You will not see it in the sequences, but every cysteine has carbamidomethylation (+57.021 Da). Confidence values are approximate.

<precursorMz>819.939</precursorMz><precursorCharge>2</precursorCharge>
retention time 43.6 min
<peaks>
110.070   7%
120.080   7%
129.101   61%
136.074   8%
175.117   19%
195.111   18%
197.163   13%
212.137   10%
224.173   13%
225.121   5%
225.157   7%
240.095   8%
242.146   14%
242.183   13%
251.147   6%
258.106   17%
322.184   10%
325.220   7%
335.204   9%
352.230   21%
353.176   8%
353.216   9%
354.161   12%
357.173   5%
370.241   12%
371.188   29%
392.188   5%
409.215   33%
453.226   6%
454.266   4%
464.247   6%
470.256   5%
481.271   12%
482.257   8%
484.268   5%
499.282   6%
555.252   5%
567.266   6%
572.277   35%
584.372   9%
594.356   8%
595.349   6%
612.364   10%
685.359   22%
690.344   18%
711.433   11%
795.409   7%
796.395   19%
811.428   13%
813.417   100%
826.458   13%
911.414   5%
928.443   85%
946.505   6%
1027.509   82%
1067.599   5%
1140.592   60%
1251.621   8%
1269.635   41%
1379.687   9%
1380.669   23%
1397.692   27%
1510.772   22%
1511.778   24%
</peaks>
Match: KLQELVDQLYSFR
P(correct): 0.99
Molecular formula: C75H119N19O22
Calculated monoisotopic mass: 1637.8777 Da
Matched intensity: 84%
Bond coverage: 12 of 12
Precursor neutral mass: 1637.863 Da
Peak labels:
  175.117 y1 +R
  322.184 y2 +F
  409.215 y3 +S
  572.277 y4 +Y
  685.359 y5 +L
  813.417 y6 +Q
  928.443 y7 +D
  1027.509 y8 +V
  1140.592 y9 +L
  1269.635 y10 +E
  1397.692 y11 +Q
  1510.772 y12 +L
  242.183 b2 +KL
  370.241 b3 +Q
  499.282 b4 +E
  612.364 b5 +L
  711.433 b6 +V
  826.458 b7 +D
  1067.599 b9 +QL
  392.188 y3-NH3
  555.252 y4-NH3
  795.409 y6-H2O
  796.395 y6-NH3
  911.414 y7-NH3
  1251.621 y10-H2O
  1379.687 y11-H2O
  1380.669 y11-NH3
  690.344 y11-H2O²⁺
  224.173 b2-H2O
  225.157 b2-NH3
  352.230 b3-H2O
  353.216 b3-NH3
  481.271 b4-H2O
  482.257 b4-NH3
  594.356 b5-H2O
  584.372 a5
  811.428 prec-NH3²⁺
  240.095 int QE-H2O
  242.146 int LQ
  258.106 int QE
  353.176 int LQE-H2O
  357.173 int DQL
  371.188 int LQE
  470.256 int QELV
  484.268 int LQEL
  120.080 F immonium
  136.074 Y immonium
  1511.778 y12 iso1

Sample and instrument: The origin of the sample is Homo sapiens. Fragmentation = HCD.